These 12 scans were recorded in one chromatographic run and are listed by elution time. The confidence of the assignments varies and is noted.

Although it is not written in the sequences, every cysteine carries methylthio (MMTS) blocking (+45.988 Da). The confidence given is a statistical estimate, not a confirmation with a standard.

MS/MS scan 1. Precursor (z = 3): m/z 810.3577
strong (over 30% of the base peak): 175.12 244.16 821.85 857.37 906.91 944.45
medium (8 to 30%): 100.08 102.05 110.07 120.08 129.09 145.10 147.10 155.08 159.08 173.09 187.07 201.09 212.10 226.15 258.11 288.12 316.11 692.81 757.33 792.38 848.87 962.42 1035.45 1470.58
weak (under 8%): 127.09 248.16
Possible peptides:
- ATGEEQVAEESESHPSEGMAQPK with an M+1 precursor (0.90)
Modifications: none | Backbone bonds with an ion: 9 of 22 | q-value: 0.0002 | Order not shown by the fragments: A1-T2, G3-E4, E5-Q6, S11-H14, P15-Q21, P22-K23
Peak labels: imm. E at 102.05 | imm. H at 110.07 | a2 at 145.10 | b2-H2O at 155.08 | int(TG) at 159.08 | b2 at 173.09 | int(GE) at 187.07 | int(AE) at 201.09 | b3-H2O at 212.10 | y2 at 244.16 | int(EQ) at 258.11 | int(TGE) at 288.12 | int(GEE) at 316.11 | y13^2+ at 692.81 | y14^2+ at 757.33 | y15^2+ at 821.85 | y16-NH3^2+ at 848.87 | y16^2+ at 857.37 | y17^2+ at 906.91 | y9 at 944.45 | y18-NH3^2+ at 962.42 | y19^2+ at 1035.45

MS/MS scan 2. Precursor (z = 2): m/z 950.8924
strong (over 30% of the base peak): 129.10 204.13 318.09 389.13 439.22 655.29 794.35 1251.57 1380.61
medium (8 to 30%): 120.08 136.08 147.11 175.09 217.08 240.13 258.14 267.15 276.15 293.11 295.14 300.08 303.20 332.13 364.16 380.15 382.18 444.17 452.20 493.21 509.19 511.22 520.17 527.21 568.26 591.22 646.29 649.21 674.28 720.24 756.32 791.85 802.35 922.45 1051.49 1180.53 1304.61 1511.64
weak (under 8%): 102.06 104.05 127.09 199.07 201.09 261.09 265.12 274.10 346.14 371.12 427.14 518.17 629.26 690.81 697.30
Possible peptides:
- DSDAMEAEEKPGSTCVGK with an M+1 precursor (0.99)
Modifications: only the fixed ones | Backbone bonds with an ion: 14 of 17 | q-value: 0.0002 | Order not shown by the fragments: D1-D3, G12-S13
Peak labels: imm. E at 102.06 | imm. M at 104.05 | y1-H2O at 129.10 | y1 at 147.11 | int(EA) at 201.09 | y2 at 204.13 | int(EK-H2O) at 240.13 | int(EK) at 258.14 | int(ME) at 261.09 | int(SDA) at 274.10 | b3-H2O at 300.08 | y3 at 303.20 | b3 at 318.09 | int(AME) at 332.13 | b4-H2O at 371.12 | b4 at 389.13 | y4 at 452.20 | b5 at 520.17 | int(PGSTCV) at 591.22 | b6 at 649.21 | b13^2+ at 674.28 | y13^2+ at 690.81 | y7 at 697.30 | b7 at 720.24 | y14^2+ at 756.32 | y15^2+ at 791.85 | y8 at 794.35 | y9 at 922.45 | y10 at 1051.49 | y11 at 1180.53 | y12 at 1251.57 | y13 at 1380.61 | y14 at 1511.64

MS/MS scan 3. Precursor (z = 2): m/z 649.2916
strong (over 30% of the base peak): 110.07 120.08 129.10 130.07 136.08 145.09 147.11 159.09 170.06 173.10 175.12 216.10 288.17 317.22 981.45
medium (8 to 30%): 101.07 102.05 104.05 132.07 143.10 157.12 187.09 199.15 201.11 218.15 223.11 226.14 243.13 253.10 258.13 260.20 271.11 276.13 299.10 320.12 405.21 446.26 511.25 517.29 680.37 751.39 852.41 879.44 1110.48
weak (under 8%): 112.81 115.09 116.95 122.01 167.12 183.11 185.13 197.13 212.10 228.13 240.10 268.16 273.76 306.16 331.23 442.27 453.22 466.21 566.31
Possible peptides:
- WEEGDYAEGLK with an M+1 precursor (0.99)
Modifications: none | Backbone bonds with an ion: 9 of 10 | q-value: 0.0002 | Order not shown by the fragments: G4-D5
Peak labels: imm. Y at 136.08 | y1 at 147.11 | imm. W at 159.09 | y2 at 260.20 | y3 at 317.22 | y4 at 446.26 | y5 at 517.29 | y6 at 680.37 | y8 at 852.41 | y9 at 981.45 | y10 at 1110.48

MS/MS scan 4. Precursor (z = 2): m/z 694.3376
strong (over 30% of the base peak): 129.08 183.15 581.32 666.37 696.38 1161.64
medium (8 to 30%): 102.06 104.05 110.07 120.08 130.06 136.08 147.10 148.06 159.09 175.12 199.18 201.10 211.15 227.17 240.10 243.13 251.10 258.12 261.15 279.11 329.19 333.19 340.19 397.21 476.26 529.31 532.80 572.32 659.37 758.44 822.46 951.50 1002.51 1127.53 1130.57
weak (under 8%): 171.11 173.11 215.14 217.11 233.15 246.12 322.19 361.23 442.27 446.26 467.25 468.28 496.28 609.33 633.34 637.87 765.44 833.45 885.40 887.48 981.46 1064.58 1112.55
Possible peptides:
- GAEQDEVRLELE (0.90)
Modifications: none | Backbone bonds with an ion: 8 of 11 | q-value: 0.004 | Order not shown by the fragments: G1-E3, L9-E10
Peak labels: imm. E at 102.06 | y1 at 148.06 | y2-H2O at 243.13 | y5 at 659.37 | y6 at 758.44 | b8 at 885.40 | y7 at 887.48 | b9-NH3 at 981.46 | y8 at 1002.51 | y9-H2O at 1112.55 | b10 at 1127.53 | y9 at 1130.57

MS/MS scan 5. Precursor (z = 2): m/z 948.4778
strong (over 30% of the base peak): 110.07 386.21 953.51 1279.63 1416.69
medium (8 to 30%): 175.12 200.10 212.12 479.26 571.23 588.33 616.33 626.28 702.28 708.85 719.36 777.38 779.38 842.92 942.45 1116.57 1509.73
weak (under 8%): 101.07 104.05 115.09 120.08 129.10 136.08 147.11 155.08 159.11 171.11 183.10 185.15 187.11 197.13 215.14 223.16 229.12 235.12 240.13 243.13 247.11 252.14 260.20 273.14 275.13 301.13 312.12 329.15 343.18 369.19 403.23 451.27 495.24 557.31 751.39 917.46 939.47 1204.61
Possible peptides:
- DLLHHYYPIEIDPNR with an M+1 precursor (0.99)
Modifications: none | Backbone bonds with an ion: 8 of 14 | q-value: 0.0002 | Order not shown by the fragments: D1-L2, P8-D12, P13-N14
Peak labels: imm. H at 110.07 | imm. Y at 136.08 | y1 at 175.12 | int(IE-CO) at 215.14 | b2 at 229.12 | int(IE) at 243.13 | int(HY-CO) at 273.14 | int(HH) at 275.13 | int(HY) at 301.13 | y3-NH3 at 369.19 | y3 at 386.21 | a4 at 451.27 | b4 at 479.26 | y11^2+ at 708.85 | a6 at 751.39 | y12^2+ at 777.38 | b6 at 779.38 | prec-NH3^2+ at 939.47 | b7 at 942.45 | y8 at 953.51 | y9 at 1116.57 | y10 at 1279.63 | y11 at 1416.69 | b12 at 1509.73

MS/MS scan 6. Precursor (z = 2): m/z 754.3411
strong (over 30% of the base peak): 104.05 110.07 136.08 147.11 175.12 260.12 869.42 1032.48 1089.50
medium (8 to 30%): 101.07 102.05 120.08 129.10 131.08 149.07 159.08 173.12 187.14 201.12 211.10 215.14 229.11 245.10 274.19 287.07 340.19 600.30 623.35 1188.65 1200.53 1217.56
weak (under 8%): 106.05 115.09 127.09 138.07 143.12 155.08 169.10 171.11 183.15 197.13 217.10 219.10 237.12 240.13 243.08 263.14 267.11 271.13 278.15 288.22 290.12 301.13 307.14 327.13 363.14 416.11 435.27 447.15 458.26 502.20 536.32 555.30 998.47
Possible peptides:
- SAMQGYDMSTFIR with an M+1 precursor (0.99)
Modifications: none | Backbone bonds with an ion: 8 of 12 | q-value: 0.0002 | Order not shown by the fragments: S1-M3, D7-M8, F11-I12
Peak labels: imm. Q at 101.07 | imm. M at 104.05 | imm. F at 120.08 | imm. Y at 136.08 | y1 at 175.12 | b3 at 290.12 | y3 at 435.27 | y4 at 536.32 | y5 at 623.35 | y7 at 869.42 | y8 at 1032.48 | y9 at 1089.50 | y10-NH3 at 1200.53 | y10 at 1217.56

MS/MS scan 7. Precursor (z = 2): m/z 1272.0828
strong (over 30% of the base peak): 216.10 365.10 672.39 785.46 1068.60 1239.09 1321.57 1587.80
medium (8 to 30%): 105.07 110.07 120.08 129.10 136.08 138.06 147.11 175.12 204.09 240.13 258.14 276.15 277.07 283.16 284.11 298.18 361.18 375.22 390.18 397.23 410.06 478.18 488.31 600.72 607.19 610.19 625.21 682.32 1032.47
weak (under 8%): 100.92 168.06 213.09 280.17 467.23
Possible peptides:
- SQCIM(ox)EAEFDEKPADLPSLVEK with an M+2 precursor (0.90)
Modifications: oxidation on M5 | Backbone bonds with an ion: 9 of 21 | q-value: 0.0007 | Order not shown by the fragments: S1-Q2, E6-K12, P13-L16, P17-S18, V20-E21
Peak labels: imm. F at 120.08 | y1-H2O at 129.10 | y1 at 147.11 | b2 at 216.10 | y2-H2O at 258.14 | int(LPS-H2O) at 280.17 | int(LPS) at 298.18 | b3 at 365.10 | y3 at 375.22 | b4 at 478.18 | y4 at 488.31 | b5 at 625.21 | y6 at 672.39 | y10 at 1068.60 | prec-CH4SO^2+ at 1239.09

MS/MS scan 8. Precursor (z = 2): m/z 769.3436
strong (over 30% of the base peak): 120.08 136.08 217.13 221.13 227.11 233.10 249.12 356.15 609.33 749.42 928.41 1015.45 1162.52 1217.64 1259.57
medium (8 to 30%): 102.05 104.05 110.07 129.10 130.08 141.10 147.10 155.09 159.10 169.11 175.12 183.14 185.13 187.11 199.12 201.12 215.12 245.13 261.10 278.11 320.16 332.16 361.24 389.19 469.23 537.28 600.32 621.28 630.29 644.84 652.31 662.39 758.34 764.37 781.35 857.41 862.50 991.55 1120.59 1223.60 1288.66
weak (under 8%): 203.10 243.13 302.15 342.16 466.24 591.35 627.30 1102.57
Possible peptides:
- YNPFSFEDAFGSR with an M+1 precursor (0.99)
Modifications: none | Backbone bonds with an ion: 8 of 12 | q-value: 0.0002 | Order not shown by the fragments: Y1-N2, F10-R13
Peak labels: imm. E at 102.05 | imm. F at 120.08 | imm. Y at 136.08 | b2 at 278.11 | y3-NH3 at 302.15 | int(PFS) at 332.16 | y4 at 466.24 | y5 at 537.28 | y11-H2O^2+ at 621.28 | y11^2+ at 630.29 | y6 at 652.31 | y7 at 781.35 | y8 at 928.41 | y9 at 1015.45 | y10 at 1162.52 | y11 at 1259.57

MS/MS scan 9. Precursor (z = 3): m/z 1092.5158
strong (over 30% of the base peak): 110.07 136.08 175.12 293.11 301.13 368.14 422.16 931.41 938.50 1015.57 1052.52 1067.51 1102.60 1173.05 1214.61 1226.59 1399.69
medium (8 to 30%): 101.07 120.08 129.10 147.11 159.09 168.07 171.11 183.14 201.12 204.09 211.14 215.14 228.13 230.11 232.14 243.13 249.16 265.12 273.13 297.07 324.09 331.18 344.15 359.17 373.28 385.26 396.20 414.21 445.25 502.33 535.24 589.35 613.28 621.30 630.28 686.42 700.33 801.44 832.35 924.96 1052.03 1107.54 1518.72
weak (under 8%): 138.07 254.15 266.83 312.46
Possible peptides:
- HYLSESDVPITN(deam)QNSLCIFEHDTSLPLR (0.40)
- HYLSESDVPITNQN(deam)SLCIFEHDTSLPLR (0.35)
- HYLSESDVPITNQ(deam)NSLCIFEHDTSLPLR (0.10)
Peak labels, assuming the first: imm. Q at 101.07 | imm. H at 110.07 | imm. F at 120.08 | imm. Y at 136.08 | y1 at 175.12 | a2 at 273.13 | b2 at 301.13 | y3 at 385.26 | b3-H2O at 396.20 | b3 at 414.21 | b5 at 630.28 | y6 at 686.42 | y7 at 801.44 | b7 at 832.35 | b8 at 931.41 | y8 at 938.50 | y20^2+ at 1173.05 | y10 at 1214.61

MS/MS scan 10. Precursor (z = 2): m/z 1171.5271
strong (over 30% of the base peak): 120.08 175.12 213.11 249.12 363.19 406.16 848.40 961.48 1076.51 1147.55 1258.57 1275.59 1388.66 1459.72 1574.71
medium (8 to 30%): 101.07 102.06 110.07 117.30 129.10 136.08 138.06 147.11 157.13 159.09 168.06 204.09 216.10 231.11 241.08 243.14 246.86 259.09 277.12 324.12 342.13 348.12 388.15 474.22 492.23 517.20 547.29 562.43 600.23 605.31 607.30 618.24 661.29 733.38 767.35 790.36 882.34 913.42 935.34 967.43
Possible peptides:
- EFEETMDALQADIDQLESEK with an M+1 precursor (0.99)
Modifications: none | Backbone bonds with an ion: 12 of 19 | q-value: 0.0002 | Order not shown by the fragments: E1-F2, E4-D7, A8-Q10, S18-E19
Peak labels: imm. Q at 101.07 | a1 at 102.06 | imm. F at 120.08 | y1-H2O at 129.10 | y1 at 147.11 | int(EE-H2O) at 241.08 | int(LE) at 243.14 | a2 at 249.12 | int(EE) at 259.09 | b2 at 277.12 | int(TMD) at 348.12 | y3 at 363.19 | b3-H2O at 388.15 | b3 at 406.16 | y4-H2O at 474.22 | y4 at 492.23 | b4-H2O at 517.20 | y5 at 605.31 | b5-H2O at 618.24 | y6 at 733.38 | y7 at 848.40 | b8-H2O at 935.34 | y8 at 961.48 | y9 at 1076.51 | y10 at 1147.55 | y11-NH3 at 1258.57 | y13 at 1459.72

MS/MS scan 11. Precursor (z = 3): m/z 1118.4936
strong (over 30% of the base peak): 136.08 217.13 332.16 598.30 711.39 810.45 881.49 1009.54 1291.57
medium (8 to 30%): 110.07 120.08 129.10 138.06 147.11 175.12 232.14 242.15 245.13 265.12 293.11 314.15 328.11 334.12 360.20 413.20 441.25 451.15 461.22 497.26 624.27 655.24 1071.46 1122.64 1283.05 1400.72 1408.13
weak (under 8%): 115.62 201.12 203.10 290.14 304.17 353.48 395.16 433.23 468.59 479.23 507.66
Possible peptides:
- YEPFSFPDDIGSNNCGYYDLQAVLTHQGR with an M+1 precursor (0.99)
Modifications: only the fixed ones | Backbone bonds with an ion: 15 of 28 | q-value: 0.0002 | Order not shown by the fragments: Y1-E2, P3-S5, P7-I10, G11-Y17, Y18-D19
Peak labels: imm. H at 110.07 | imm. F at 120.08 | imm. Y at 136.08 | y1 at 175.12 | int(PF-CO) at 217.13 | y2 at 232.14 | int(LQ) at 242.15 | int(PF) at 245.13 | a2 at 265.12 | b2 at 293.11 | int(PFS-H2O) at 314.15 | int(PDD) at 328.11 | int(PFS) at 332.16 | y3 at 360.20 | y8^2+ at 441.25 | int(PFSF) at 479.23 | y4 at 497.26 | y5 at 598.30 | b5 at 624.27 | y6 at 711.39 | y7 at 810.45 | y8 at 881.49 | y9 at 1009.54 | y19^2+ at 1071.46 | y10 at 1122.64 | y23-NH3^2+ at 1283.05 | y23^2+ at 1291.57 | y12 at 1400.72

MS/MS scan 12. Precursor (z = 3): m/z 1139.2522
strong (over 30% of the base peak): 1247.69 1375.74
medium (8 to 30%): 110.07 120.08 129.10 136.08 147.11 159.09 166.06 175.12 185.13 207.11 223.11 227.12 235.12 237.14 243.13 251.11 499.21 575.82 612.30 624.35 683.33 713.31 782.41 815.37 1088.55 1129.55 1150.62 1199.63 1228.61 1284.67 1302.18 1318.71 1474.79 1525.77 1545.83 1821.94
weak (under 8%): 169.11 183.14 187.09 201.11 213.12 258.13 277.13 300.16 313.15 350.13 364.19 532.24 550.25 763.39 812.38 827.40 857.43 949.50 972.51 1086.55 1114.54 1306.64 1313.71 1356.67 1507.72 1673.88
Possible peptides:
- SYIEGYVPSQADIAVFEAVGAPPPAELFHALR with an M+1 precursor (0.90)
Modifications: none | Backbone bonds with an ion: 12 of 31 | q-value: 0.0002 | Order not shown by the fragments: S1-I3, E4-G5, P8-V15, F16-E17, P23-L31
Peak labels: imm. H at 110.07 | imm. F at 120.08 | imm. Y at 136.08 | y1 at 175.12 | a2 at 223.11 | int(IEG) at 300.16 | int(PSQ) at 313.15 | int(EGY) at 350.13 | b3 at 364.19 | int(PSQAD) at 499.21 | b5-H2O at 532.24 | b5 at 550.25 | y10^2+ at 575.82 | int(PSQADI) at 612.30 | y11^2+ at 624.35 | b6 at 713.31 | b7 at 812.38 | y10 at 1150.62 | y11 at 1247.69 | y25^2+ at 1302.18 | y12 at 1318.71 | y13 at 1375.74 | y14 at 1474.79 | y15 at 1545.83 | y17 at 1821.94

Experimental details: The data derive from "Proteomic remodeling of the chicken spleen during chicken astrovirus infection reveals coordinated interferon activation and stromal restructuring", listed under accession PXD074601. The sample material stems from Gallus gallus. Enzyme: trypsin. Instrument = Q Exactive.